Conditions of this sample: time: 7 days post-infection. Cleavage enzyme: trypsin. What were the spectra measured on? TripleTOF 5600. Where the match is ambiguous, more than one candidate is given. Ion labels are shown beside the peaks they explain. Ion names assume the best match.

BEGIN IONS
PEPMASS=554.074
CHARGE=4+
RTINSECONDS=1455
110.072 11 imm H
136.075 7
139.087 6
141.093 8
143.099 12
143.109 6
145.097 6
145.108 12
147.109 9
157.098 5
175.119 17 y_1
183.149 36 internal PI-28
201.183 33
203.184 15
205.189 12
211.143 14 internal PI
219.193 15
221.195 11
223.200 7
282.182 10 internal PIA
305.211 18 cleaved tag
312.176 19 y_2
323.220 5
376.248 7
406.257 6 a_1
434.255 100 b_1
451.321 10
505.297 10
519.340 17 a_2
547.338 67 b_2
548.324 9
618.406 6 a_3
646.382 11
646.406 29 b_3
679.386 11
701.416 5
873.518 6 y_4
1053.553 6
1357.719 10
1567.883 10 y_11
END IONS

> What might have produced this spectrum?
[+304.2054]-ELVPIAAQVDK[+304.2054]EHR 99%

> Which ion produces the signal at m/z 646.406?
m/z 646.406: b_3, the first 3 residues (ELV), charge 1+.

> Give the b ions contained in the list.
b1, b2 and b3.